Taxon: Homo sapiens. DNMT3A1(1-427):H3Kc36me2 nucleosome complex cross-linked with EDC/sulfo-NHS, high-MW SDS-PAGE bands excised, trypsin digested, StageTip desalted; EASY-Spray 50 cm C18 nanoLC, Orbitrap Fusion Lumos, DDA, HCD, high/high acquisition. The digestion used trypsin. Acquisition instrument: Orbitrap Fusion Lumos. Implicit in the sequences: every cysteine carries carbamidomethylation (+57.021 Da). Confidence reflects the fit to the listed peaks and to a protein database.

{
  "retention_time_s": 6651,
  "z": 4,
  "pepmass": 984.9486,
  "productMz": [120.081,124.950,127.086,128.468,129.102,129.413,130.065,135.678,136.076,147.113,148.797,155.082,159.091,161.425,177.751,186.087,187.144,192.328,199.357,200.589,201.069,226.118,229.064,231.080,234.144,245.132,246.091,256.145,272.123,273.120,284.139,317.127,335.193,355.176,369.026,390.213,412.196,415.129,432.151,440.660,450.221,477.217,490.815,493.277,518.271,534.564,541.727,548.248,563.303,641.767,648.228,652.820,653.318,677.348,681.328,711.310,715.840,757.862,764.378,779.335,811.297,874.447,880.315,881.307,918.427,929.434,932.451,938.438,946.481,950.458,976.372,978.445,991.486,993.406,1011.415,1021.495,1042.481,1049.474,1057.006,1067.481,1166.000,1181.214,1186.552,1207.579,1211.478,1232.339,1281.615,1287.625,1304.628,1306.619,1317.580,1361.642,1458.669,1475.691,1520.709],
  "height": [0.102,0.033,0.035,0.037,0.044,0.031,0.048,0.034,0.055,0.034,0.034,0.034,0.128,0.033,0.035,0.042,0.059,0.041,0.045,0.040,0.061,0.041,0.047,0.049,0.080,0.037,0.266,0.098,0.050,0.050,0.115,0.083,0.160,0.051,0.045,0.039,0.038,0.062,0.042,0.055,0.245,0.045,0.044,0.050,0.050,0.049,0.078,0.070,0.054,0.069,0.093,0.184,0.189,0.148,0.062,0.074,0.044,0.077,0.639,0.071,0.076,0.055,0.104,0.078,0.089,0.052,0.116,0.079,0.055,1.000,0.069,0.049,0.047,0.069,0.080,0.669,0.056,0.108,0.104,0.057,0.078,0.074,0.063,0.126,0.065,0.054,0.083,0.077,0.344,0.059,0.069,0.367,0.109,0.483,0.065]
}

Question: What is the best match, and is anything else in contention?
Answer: MNADTDYSIAEAAFNKGETAM[+15.9949]TINGPWAWSNIDTSK
Estimated confidence: 99%

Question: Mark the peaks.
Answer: 147.11 (y1+), 234.14 (y2+), 335.19 (y3+), 450.22 (y4+), 563.30 (y5+), 677.35 (y6+), 764.38 (y7+), 950.46 (y8+), 1021.50 (y9+), 1207.58 (y10+), 1304.63 (y11+), 652.82 (y11++), 1361.64 (y12+), 681.33 (y12++), 1475.69 (y13+), 246.09 (b2+), 317.13 (b3+), 432.15 (b4+), 648.23 (b6+), 811.30 (b7+), 1011.42 (b9+), 1211.48 (b11+), 129.10 (y1-H2O+), 932.45 (y8-H2O+), 229.06 (b2-NH3+), 415.13 (b4-NH3+), 880.32 (b8-H2O+), 881.31 (b8-NH3+), 993.41 (b9-H2O+), 1166.00 (b22-H2O++), 127.09 (int GP-CO), 155.08 (int GP), 186.09 (int NA), 256.15 (int PW-CO), 272.12 (int AEA), 284.14 (int PW), 355.18 (int PWA), 390.21 (int FNK), 412.20 (int GPWA), 120.08 (Imm-F), 136.08 (Imm-Y), 159.09 (Imm-W), 653.32 (y11++ 13C)

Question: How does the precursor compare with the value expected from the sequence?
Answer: The computed m/z is 984.9477; the error is therefore +0.9 ppm.

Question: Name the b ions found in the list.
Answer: b2, b3, b4, b6, b7, b9 and b11.

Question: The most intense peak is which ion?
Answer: mz=950.458; ion=y8+; description=the last 8 residues (WSNIDTSK), charge 1+

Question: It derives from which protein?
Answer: Maltose/maltodextrin-binding periplasmic protein (malE, P0AEX9, Escherichia coli), residues 230 to 265.